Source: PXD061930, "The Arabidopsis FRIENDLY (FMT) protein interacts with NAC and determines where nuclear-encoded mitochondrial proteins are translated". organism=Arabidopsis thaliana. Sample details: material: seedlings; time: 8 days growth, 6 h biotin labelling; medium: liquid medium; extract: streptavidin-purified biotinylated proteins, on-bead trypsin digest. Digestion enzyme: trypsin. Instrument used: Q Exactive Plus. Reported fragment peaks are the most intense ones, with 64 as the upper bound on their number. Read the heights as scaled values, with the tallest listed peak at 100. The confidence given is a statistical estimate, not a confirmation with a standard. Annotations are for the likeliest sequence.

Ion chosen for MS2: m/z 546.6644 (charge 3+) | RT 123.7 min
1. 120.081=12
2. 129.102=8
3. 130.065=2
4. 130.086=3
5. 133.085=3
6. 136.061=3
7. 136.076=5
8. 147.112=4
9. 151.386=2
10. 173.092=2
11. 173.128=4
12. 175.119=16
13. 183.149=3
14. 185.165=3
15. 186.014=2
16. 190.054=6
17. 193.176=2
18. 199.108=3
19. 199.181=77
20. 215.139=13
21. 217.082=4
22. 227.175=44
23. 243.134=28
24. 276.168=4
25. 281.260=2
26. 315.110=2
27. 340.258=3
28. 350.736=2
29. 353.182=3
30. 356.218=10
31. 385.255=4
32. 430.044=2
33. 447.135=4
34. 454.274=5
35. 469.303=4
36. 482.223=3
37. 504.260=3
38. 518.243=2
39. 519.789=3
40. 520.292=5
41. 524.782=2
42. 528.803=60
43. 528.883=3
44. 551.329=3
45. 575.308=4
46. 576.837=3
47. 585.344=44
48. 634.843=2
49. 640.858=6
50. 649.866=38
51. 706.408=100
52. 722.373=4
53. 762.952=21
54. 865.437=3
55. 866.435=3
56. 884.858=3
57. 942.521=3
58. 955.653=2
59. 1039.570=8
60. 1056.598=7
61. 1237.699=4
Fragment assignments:
y1 +R: 175.119
y3 +PL: 385.255
y9: 1056.598
y9++: 528.803
y10++ +L: 585.344
y11++ +E: 649.866
y12++ +L: 706.408
y13++ +L: 762.952
b2 +IL: 227.175
b3 +L: 340.258
b4 +E: 469.303
y8-NH3: 942.521
y9-NH3: 1039.570
y9-NH3++: 520.292
y10-NH3++: 576.837
y11-H2O++: 640.858
a2: 199.181
internal PT: 199.108
internal LE-CO: 215.139
internal LE: 243.134
internal LLE: 356.218
Peptide candidates:
1) ILLELPTSMVRPLR (prob. 99%)
Mods: none; Molecular formula: C74H132N20O19S; Mass error: +0.9 ppm; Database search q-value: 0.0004; Precursor neutral mass: 1636.971 Da